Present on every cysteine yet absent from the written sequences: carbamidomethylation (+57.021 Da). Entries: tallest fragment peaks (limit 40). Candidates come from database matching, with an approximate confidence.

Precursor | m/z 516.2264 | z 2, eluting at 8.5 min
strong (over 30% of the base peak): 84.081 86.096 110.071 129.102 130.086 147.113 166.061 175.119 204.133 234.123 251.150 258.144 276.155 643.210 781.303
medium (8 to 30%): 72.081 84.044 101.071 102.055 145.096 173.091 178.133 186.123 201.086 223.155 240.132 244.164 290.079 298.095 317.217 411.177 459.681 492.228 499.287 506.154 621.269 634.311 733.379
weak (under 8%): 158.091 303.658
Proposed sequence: IHCETDEK, very high
PTMs: only the fixed ones
Chemical formula: C41H66N12O17S
Calculated mass: 1030.4390 Da
Precursor mass error: -0.7 ppm
Order not shown by the fragments: T5-D6
Peak annotations: y1-H2O+ at 129.10, Imm-H at 110.07, y2-H2O+ at 258.14, b2+ at 251.15, y1+ at 147.11, Imm-K-NH3 at 84.08, Imm-L/I at 86.10, y2+ at 276.16, y6+ at 781.30, y1-NH3+ at 130.09, a2+ at 223.16, internal CETD at 506.15, internal CE at 290.08, internal HC at 298.10, Imm-E-H2O at 84.04, y4+ at 492.23, b3+ at 411.18, Imm-E at 102.06, y7++ at 459.68, y5+ at 621.27

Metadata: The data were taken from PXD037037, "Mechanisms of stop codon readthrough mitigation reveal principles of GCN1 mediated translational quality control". The study covers Caenorhabditis elegans and Homo sapiens. Enzymatic digestion was performed using trypsin. The peptide ions were fragmented by HCD; the mass spectrometer was Q Exactive HF.